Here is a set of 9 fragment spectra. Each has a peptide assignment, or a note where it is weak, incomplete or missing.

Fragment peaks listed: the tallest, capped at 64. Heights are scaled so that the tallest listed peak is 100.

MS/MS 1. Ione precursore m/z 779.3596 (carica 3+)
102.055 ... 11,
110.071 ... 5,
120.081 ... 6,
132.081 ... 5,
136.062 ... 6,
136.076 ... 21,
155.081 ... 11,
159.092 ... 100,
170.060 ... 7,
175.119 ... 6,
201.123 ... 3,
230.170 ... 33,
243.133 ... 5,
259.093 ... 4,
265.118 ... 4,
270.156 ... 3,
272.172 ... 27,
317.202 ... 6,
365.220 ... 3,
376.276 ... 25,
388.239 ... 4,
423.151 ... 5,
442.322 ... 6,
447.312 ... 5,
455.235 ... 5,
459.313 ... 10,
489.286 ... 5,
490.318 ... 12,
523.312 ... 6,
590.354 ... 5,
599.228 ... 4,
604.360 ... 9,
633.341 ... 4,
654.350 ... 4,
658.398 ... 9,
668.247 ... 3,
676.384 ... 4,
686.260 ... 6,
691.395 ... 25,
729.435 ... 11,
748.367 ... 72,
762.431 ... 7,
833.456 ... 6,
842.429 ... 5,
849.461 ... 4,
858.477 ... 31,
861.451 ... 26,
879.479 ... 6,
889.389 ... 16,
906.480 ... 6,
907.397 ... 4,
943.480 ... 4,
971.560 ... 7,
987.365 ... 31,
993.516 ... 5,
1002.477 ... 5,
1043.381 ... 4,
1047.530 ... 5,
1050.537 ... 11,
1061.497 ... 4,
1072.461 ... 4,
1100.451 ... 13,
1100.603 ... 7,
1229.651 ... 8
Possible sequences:
* [+229.1629]-SS[+79.9663]DSWDIWGSGSASNNK[+229.1629]: 95%
Annotated peaks: 159.092: immonium W | 230.170: whole tag | 987.365: b6 | 376.276: y1 | 691.395: y4 | 889.389: b6-H3PO4 | 1100.451: b7 | 490.318: y2 | 1050.537: y9 | 604.360: y3 | 762.431: y5 | 906.480: y7 | 317.202: b1 | 686.260: b4 | 993.516: y8 | 1002.477: b7-H3PO4 | 599.228: b3 | 1072.461: a7 | 849.461: y6 | 668.247: b4-H2O

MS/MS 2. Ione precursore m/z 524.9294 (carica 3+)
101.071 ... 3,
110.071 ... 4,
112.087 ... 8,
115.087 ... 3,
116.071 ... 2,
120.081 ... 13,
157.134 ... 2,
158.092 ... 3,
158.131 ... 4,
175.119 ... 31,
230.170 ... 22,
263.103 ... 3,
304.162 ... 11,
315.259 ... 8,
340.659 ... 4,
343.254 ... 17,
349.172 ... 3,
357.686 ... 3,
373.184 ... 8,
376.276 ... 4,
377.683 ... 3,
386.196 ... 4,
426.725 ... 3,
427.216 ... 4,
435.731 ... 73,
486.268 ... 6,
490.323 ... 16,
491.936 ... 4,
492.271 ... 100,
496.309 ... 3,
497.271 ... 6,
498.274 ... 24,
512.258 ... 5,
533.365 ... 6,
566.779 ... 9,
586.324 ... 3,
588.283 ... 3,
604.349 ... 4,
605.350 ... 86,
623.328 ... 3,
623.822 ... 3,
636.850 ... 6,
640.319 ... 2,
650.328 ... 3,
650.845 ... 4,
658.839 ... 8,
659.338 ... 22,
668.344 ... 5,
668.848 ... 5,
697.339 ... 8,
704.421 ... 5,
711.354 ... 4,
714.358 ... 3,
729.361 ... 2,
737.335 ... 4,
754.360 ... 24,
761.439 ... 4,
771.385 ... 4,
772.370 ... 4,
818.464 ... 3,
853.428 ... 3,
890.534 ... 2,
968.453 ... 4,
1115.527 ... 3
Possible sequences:
* [+229.1629]-LFDVGGQRS[+79.9663]ER: 99%
Annotated peaks: 492.271: p-H3PO4 3+ | 605.350: b3 | 435.731: y8-H3PO4 2+ | 175.119: y1 | 230.170: whole tag | 343.254: b1 | 490.323: b2 | 120.081: immonium F | 304.162: y2 | 566.779: y10-H3PO4 2+ | 373.184: y3-H3PO4 | 112.087: immonium R-NH3 | 315.259: a1 | 704.421: b4 | 650.845: b10-H3PO4 2+ | 761.439: b5 | 386.196: y7-H3PO4 2+ | 771.385: y7-H3PO4 | 263.103: FD internal | 586.324: b9-H3PO4 2+ | 818.464: b6 | 158.092: y1-NH3 | 357.686: y6-H3PO4 2+ | 714.358: y6-H3PO4 | 101.071: immonium Q

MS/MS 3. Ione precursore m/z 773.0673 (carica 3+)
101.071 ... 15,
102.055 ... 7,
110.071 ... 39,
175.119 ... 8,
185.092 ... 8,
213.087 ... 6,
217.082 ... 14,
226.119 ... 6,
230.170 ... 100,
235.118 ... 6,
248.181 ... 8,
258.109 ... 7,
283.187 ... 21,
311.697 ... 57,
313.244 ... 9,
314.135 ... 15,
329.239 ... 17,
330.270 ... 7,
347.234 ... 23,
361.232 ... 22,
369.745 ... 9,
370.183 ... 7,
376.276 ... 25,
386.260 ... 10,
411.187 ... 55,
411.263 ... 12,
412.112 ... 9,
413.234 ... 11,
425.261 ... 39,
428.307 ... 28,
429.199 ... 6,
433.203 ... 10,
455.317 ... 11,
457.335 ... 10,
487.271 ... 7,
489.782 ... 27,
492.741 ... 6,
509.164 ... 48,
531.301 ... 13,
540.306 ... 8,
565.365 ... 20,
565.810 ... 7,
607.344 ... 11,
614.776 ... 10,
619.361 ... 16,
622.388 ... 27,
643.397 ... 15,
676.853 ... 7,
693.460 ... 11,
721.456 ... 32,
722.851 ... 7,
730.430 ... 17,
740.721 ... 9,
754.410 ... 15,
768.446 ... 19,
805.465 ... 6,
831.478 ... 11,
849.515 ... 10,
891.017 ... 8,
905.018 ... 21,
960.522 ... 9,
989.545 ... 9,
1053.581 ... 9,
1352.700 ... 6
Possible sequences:
* [+229.1629]-VVHGVQETSGEVK[+229.1629]PPS[+79.9663]E: 99%
Annotated peaks: 230.170: whole tag | 311.697: b4 2+ | 411.187: y4-H3PO4 | 509.164: y4 | 425.261: b6 2+ | 110.071: immonium H | 721.456: b5 | 428.307: b2 | 489.782: b7 2+ | 622.388: b4 | 361.232: b5 2+ | 905.018: b13 2+ | 283.187: b3 2+ | 565.365: b3 | 768.446: y5-H3PO4 | 329.239: b1 | 643.397: GEVK[+229.1629] internal | 101.071: immonium Q | 314.135: y3-H3PO4 | 217.082: y2-H3PO4 | 531.301: b8-H2O 2+ | 693.460: a5 | 455.317: K[+229.1629]P internal | 849.515: b6 | 457.335: VK[+229.1629] internal | 1053.581: y8-H3PO4 | 412.112: y3 | 540.306: b8 2+ | 258.109: QE internal | 102.055: immonium E | 676.853: b11 2+ | 1352.700: b11

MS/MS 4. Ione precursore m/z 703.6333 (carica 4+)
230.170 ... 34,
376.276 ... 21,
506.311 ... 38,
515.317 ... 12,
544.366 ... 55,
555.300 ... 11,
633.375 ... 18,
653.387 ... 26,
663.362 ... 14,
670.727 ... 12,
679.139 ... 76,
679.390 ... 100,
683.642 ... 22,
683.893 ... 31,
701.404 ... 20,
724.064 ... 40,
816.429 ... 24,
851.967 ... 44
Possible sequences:
* [+229.1629]-TGAELDIK[+229.1629]DVSDERLS[+79.9663]PAK[+229.1629]: 90%
Annotated peaks: 679.390: p-H3PO4 4+ M+1 | 679.139: p-H3PO4 4+ | 544.366: y3 | 851.967: b12 2+ | 506.311: y7-H3PO4 2+ | 230.170: whole tag | 816.429: b6 | 376.276: y1 | 701.404: b5 | 663.362: b14 3+ | 555.300: y7 2+

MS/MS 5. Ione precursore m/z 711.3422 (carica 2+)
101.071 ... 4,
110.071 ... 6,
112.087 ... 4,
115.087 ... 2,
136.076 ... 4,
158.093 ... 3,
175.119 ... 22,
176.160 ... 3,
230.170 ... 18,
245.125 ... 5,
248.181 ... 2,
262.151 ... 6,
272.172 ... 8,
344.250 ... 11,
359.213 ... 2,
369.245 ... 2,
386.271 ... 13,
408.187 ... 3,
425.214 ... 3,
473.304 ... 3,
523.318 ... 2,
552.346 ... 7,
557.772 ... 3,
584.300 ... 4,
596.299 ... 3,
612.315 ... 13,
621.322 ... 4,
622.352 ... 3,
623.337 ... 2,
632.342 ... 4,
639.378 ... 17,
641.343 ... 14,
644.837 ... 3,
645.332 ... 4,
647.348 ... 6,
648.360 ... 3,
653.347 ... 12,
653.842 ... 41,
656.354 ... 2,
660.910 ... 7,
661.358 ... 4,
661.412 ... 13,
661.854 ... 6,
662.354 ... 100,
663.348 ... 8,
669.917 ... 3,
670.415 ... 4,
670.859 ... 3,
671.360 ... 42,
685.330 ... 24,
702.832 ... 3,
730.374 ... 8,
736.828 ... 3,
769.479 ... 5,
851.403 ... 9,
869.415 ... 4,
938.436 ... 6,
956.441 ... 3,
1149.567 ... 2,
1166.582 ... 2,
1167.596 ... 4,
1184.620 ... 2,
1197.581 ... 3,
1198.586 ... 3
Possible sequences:
* [+229.1629]-RSPS[+79.9663]PYYSR: 80%
* [+229.1629]-RS[+79.9663]PSPYYSR: 20%
Positional isomers that this scan does not fully resolve.
Annotated peaks (first sequence): 662.354: p-H3PO4 2+ | 685.330: y5 | 175.119: y1 | 230.170: whole tag | 639.378: b4-H3PO4 | 386.271: b1 | 851.403: y7-H3PO4 | 552.346: b3-H2O | 262.151: y2 | 938.436: y8-H3PO4 | 245.125: y2-NH3 | 112.087: immonium R-NH3 | 136.076: immonium Y | 158.093: y1-NH3 | 473.304: b2 | 408.187: y3-NH3 | 702.832: p-NH3 2+ | 425.214: y3

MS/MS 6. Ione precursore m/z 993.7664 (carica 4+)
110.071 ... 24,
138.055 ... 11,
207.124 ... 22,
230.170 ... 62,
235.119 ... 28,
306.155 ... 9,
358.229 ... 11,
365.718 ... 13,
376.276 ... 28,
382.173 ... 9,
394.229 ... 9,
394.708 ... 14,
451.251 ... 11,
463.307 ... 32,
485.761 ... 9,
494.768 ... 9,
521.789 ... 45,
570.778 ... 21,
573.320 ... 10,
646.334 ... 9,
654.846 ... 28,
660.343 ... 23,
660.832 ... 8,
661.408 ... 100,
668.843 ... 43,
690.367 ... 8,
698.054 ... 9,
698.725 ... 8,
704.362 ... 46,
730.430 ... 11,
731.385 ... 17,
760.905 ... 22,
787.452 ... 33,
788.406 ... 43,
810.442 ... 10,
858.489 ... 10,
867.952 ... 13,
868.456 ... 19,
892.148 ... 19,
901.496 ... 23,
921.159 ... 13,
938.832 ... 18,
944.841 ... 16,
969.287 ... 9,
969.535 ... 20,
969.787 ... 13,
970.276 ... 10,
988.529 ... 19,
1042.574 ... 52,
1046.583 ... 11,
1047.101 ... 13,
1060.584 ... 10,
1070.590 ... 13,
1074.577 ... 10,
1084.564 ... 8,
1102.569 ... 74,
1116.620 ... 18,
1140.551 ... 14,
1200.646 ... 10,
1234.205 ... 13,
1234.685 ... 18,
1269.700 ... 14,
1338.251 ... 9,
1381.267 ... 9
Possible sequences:
* [+229.1629]-QGSASAGISNPHAIVDK[+229.1629]PGQATGASAPSAGS[+79.9663]PTSK[+229.1629]: 99%
Annotated peaks: 661.408: y4 | 1102.569: b10 | 230.170: whole tag | 1042.574: y9-H3PO4 | 704.362: b13 2+ | 521.789: y9-H3PO4 2+ | 788.406: b7 | 668.843: b12 2+ | 787.452: y6-H3PO4 | 463.307: y2 | 376.276: y1 | 235.119: PH internal | 110.071: immonium H | 901.496: b8 | 207.124: PH-CO internal | 760.905: b14 2+ | 570.778: y9 2+ | 868.456: b16 2+ M+1 | 988.529: b9 | 892.148: b24 3+ | 731.385: b6 | 944.841: b26 3+ | 1140.551: y9 | 1269.700: y23-H3PO4 2+ | 921.159: b25 3+ | 867.952: b16 2+ | 365.718: y5-H3PO4 2+ | 1070.590: y19-H3PO4 2+ | 1046.583: b17 2+ | 358.229: b1 | 730.430: y5-H3PO4 | 573.320: b4 | 858.489: y7-H3PO4 | 1200.646: y11-H3PO4 | 810.442: b15 2+ | 1074.577: a10 | 698.054: b17 3+ | 394.229: y6-H3PO4 2+ | 306.155: PHA internal | 1084.564: b10-H2O

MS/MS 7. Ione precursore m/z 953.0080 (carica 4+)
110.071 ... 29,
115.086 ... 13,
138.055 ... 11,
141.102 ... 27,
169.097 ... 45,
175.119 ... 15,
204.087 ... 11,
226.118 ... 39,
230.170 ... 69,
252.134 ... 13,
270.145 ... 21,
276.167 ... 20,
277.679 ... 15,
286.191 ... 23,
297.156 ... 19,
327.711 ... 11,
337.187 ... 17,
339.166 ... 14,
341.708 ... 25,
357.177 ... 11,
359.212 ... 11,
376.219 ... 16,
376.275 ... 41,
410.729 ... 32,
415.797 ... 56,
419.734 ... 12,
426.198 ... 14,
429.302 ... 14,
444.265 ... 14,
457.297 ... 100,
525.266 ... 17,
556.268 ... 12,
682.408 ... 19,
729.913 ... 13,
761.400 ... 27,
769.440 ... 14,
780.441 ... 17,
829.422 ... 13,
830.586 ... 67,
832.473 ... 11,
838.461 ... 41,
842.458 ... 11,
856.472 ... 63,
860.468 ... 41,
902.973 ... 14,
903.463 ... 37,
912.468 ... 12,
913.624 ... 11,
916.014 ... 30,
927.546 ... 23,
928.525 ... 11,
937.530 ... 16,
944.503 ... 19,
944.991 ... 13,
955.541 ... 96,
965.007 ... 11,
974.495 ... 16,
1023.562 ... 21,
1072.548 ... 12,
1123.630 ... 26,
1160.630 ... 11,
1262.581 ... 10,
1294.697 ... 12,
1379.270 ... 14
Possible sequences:
* [+229.1629]-GGLPQSSVPAPATSSVSQGTLTSEEEAT[+79.9663]PK[+229.1629]K[+229.1629]: 85%
Annotated peaks: 457.297: b3 | 955.541: b8 | 230.170: whole tag | 830.586: y3 | 856.472: b7 | 415.797: y3 2+ | 169.097: PA internal | 838.461: b7-H2O | 376.275: y1 | 226.118: PQ internal | 916.014: y13-H3PO4 2+ | 141.102: PA-CO internal | 1123.630: b10 | 927.546: a8 | 1023.562: y15-H3PO4 2+ | 270.145: PAT internal | 682.408: b5 | 525.266: PAPATS internal | 780.441: y10-H3PO4 2+ | 337.187: PAPA internal | 937.530: b8-H2O | 769.440: b6 | 429.302: a3 | 829.422: y10 2+ | 252.134: PAT-H2O internal | 729.913: y9-H3PO4 2+ | 1072.548: y15 2+ | 1294.697: y21-H3PO4 2+ | 357.177: PATS internal | 965.007: y13 2+ | 913.624: y4-H3PO4

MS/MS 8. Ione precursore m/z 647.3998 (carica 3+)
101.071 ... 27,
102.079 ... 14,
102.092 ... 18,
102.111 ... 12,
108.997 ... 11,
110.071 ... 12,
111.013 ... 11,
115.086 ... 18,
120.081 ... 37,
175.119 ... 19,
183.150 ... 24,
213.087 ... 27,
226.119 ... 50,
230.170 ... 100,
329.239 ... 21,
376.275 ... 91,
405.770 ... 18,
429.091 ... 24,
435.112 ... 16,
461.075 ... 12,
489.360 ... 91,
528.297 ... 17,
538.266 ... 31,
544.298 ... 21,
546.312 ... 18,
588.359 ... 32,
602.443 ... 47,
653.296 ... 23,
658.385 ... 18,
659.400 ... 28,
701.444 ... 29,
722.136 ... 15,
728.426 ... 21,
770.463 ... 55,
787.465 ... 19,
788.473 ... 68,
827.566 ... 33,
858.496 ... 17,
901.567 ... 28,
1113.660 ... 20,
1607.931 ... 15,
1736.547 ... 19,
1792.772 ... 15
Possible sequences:
* [+229.1629]-VTASLSLPDPQILK[+229.1629]: 99%
Annotated peaks: 230.170: whole tag | 376.275: y1 | 489.360: y2 | 788.473: b6 | 770.463: b6-H2O | 226.119: PQ internal | 602.443: y3 | 827.566: y5 | 588.359: b4 | 701.444: b5 | 901.567: b7 | 213.087: PD internal | 101.071: immonium Q | 329.239: b1 | 405.770: y5-NH3 2+

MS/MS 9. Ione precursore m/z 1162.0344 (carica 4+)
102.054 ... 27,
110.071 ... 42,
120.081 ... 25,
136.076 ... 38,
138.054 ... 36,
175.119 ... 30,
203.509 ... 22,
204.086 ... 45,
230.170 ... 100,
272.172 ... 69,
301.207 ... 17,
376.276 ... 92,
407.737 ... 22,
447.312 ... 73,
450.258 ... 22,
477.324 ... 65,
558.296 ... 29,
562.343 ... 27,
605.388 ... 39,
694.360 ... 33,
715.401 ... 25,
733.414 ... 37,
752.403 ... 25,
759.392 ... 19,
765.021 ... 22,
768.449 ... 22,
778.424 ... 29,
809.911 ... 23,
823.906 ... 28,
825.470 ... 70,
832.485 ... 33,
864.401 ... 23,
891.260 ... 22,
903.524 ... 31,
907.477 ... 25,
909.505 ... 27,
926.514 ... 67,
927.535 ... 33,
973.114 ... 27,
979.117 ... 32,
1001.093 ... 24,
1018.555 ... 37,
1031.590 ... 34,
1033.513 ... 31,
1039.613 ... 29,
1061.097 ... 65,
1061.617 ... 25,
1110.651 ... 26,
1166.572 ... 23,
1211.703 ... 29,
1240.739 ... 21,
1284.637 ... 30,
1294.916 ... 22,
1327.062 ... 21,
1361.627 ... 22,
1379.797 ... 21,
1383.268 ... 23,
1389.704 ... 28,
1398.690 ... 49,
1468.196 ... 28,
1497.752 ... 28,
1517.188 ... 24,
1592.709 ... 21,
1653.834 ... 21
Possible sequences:
* [+229.1629]-K[+229.1629]GELMENDQDAM[+15.9949]EYS[+79.9663]S[+79.9663]EEEEVDLQTALTGYQTK[+229.1629]: 40%
* [+229.1629]-K[+229.1629]GELMENDQDAM[+15.9949]EY[+79.9663]S[+79.9663]SEEEEVDLQTALTGYQTK[+229.1629]: 20%
* [+229.1629]-K[+229.1629]GELMENDQDAM[+15.9949]EY[+79.9663]SS[+79.9663]EEEEVDLQTALTGYQTK[+229.1629]: 20%
Positional isomers that this scan does not fully resolve.
Annotated peaks (first sequence): 230.170: whole tag | 376.276: y1 | 825.470: y5 | 926.514: y6 | 477.324: y2 | 605.388: y3 | 136.076: immonium Y | 1039.613: y7 | 1211.703: y9 | 102.054: immonium E | 909.505: y6-NH3 | 1110.651: y8 | 752.403: b9 2+ | 1166.572: y18-H2O 2+ | 809.911: b10 2+ | 768.449: y4

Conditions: The sample is from Rattus norvegicus. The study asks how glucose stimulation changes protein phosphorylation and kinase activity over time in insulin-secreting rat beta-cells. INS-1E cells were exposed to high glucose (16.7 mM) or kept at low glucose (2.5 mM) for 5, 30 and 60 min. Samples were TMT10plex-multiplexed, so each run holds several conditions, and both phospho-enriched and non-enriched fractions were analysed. Digestion of the proteins employed trypsin. These spectra were measured on LTQ Orbitrap Elite.